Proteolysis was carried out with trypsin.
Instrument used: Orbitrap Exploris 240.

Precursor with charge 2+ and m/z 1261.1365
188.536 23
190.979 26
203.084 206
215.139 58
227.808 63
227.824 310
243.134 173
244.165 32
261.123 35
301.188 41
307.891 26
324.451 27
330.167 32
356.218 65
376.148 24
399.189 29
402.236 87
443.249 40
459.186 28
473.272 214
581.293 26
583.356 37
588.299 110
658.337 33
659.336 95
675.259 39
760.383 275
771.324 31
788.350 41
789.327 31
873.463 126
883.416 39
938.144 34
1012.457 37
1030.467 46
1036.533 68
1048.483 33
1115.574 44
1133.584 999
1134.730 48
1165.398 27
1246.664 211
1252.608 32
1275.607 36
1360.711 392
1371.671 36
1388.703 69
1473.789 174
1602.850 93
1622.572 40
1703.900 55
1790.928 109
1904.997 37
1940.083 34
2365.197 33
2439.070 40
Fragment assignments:
244.165 y2 +PK
301.188 y3 +G
402.236 y4 +T
473.272 y5 +A
588.299 y6 +D
659.336 y7 +A
760.383 y8 +T
873.463 y9 +I
1036.533 y10 +Y
1133.584 y11 +P
1246.664 y12 +L
1360.711 y13 +N
1473.789 y14 +I
1602.850 y15 +E
1703.900 y16 +T
1790.928 y17 +S
243.134 b2 +IE
356.218 b3 +L
443.249 b4 +S
1048.483 b10
1275.607 b12 +IN
1388.703 b13 +L
1115.574 y11-H2O
1030.467 b10-H2O
1371.671 b13-NH3
215.139 a2
1252.608 parent-NH3²⁺
261.123 internal-PY
330.167 internal-ELS
376.148 internal-SSSN
Suggested sequence: IELSSSNSTEINLPYITADATGPK, probability 99%
Formula: C109H177N27O41; Theoretical neutral mass: 2520.2595 Da; Explained intensity: 74%; Bond coverage: 19 of 23; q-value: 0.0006; Measured neutral mass: 2520.258 Da; Residues whose order the peaks leave open: I1-E2, S5-N7, P23-K24